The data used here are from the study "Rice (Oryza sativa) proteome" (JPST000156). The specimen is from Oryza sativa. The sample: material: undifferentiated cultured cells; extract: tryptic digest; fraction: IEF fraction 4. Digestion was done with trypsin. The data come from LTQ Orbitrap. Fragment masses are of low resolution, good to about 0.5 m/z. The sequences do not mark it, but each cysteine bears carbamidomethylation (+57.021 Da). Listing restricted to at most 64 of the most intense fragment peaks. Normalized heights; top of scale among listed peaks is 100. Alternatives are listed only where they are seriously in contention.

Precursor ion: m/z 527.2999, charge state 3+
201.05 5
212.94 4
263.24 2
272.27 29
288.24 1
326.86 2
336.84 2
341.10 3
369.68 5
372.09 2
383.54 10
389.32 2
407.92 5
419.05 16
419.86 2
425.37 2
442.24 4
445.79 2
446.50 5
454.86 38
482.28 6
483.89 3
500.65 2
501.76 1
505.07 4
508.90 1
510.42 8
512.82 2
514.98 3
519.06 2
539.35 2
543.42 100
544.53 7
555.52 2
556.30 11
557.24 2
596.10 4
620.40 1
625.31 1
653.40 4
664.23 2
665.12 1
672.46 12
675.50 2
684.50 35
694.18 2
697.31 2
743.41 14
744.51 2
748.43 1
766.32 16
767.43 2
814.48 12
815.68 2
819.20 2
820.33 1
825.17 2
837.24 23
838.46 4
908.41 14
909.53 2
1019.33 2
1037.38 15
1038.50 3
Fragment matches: y3 at 389.32, y5 at 543.42, y5^2+ at 272.27, y6 at 672.46, y6^2+ at 336.84, y7 at 743.41, y8 at 814.48, y8^2+ at 407.92, y10^2+ at 512.82, y14^2+ at 684.50, b4 at 341.10, b5 at 442.24, b6 at 556.30, b7 at 653.40, b8 at 766.32, b8^2+ at 383.54, b9 at 837.24, b9^2+ at 419.05, b10 at 908.41, b10^2+ at 454.86, b11 at 1037.38, b11-H2O^2+ at 510.42, y5 13C at 544.53, b6 13C at 557.24, y7 13C at 744.51, b8 13C at 767.43, b11 13C at 1038.50
Possible peptides:
1. LVGATNPLAAEPGTIR, probability 0.99
PTMs: none | Chemical formula: C69H118N20O22 | Explained intensity: 81% | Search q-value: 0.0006 | Protein: Nucleoside diphosphate kinase (Os10g0563700, A3C7D3) | Position in protein: 89-104 | Organism: Oryza sativa | Precursor neutral mass: 1578.878 Da | Order taken from the database: L1-V2, G3-A4, P12-G13, T14-R16